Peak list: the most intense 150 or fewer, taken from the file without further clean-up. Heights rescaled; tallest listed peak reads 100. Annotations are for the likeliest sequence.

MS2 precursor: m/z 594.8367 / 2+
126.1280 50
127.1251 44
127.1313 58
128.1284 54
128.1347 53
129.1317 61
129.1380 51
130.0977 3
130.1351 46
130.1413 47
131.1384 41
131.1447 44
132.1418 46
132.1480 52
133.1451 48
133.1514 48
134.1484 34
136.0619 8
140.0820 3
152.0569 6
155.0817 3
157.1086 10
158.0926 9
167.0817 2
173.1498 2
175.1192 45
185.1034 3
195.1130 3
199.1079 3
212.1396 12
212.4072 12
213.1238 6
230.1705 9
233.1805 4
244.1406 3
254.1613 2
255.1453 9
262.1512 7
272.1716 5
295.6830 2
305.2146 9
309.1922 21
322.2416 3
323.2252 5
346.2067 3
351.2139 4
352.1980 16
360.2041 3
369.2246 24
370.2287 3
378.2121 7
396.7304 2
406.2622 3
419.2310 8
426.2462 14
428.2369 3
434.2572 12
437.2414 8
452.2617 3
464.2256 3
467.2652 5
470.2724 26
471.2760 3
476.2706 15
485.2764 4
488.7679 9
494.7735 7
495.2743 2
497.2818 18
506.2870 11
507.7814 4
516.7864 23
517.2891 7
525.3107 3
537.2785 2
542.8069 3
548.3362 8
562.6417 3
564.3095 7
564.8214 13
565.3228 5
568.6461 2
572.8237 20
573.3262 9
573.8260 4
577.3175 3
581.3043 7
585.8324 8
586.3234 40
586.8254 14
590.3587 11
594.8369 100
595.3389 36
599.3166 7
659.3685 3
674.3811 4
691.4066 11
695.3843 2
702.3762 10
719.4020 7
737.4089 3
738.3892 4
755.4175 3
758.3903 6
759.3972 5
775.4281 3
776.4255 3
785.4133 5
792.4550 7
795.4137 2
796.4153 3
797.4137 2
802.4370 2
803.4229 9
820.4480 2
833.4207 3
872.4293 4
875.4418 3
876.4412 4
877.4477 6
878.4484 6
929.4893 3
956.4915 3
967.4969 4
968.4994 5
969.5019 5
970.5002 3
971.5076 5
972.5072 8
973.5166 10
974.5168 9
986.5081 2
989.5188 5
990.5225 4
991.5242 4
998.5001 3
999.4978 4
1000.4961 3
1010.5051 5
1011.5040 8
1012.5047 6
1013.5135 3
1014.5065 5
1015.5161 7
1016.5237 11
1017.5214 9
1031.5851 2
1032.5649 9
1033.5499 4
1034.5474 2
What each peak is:
m/z 126.1280: reporter ion
m/z 127.1251: reporter ion
m/z 127.1313: reporter ion
m/z 128.1284: reporter ion
m/z 128.1347: reporter ion
m/z 129.1317: reporter ion
m/z 129.1380: reporter ion
m/z 130.1351: reporter ion
m/z 130.1413: reporter ion
m/z 131.1384: reporter ion
m/z 131.1447: reporter ion
m/z 132.1418: reporter ion
m/z 132.1480: reporter ion
m/z 133.1451: reporter ion
m/z 133.1514: reporter ion
m/z 134.1484: reporter ion
m/z 157.1086: y1-H2O
m/z 158.0926: y1-NH3
m/z 175.1192: y1
m/z 254.1613: y2-H2O
m/z 255.1453: y2-NH3
m/z 272.1716: y2
m/z 305.2146: cleaved tag
m/z 351.2139: y3-H2O
m/z 352.1980: y3-NH3
m/z 369.2246: y3
m/z 370.2287: y3 M+1
m/z 378.2121: y6++
m/z 406.2622: a1
m/z 434.2572: b1
m/z 452.2617: y4-H2O
m/z 470.2724: y4
m/z 471.2760: y4 M+1
m/z 507.7814: b6++
m/z 581.3043: y5-H2O
m/z 585.8324: p-H2O++
m/z 586.3234: p-NH3++
m/z 586.8254: p-NH3++ M+1
m/z 590.3587: b2
m/z 594.8369: p++
m/z 595.3389: p++ M+1
m/z 599.3166: y5
m/z 691.4066: a3
m/z 702.3762: b3-NH3
m/z 719.4020: b3
m/z 737.4089: y6-H2O
m/z 738.3892: y6-NH3
m/z 755.4175: y6
m/z 792.4550: a4
m/z 802.4370: b4-H2O
m/z 803.4229: b4-NH3
m/z 820.4480: b4
Assignment: [TMTpro]-ERETPPR
Chance of being right: 0.99
PTMs: a TMTpro tag on the N-terminus
Elemental formula: C44[13C]7H86N14[15N]2O16
Intensity explained: 69%
Cleavages seen: 6 of 6
Measured neutral mass: 1187.659 Da
Order not fixed by the main ion series: none

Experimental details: In terms of species, the sample is from Mus musculus. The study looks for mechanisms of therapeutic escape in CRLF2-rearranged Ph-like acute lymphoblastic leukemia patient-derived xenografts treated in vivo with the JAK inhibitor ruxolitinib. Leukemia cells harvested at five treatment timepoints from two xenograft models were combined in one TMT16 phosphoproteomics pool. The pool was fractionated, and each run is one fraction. Sample details: run type: fraction series; material: leukemia cells from xenograft; health: CRLF2-rearranged Ph-like B-cell acute lymphoblastic leukemia; treatment: ruxolitinib in vivo; extract: TiO2 phosphopeptide enrichment; mixed channels: ruxolitinib 0, 3, 7, 28, 56 days in two xenograft models; fraction: 7. Cleaved with trypsin. Spectra were acquired by HCD fragmentation; the instrument was Q Exactive HF.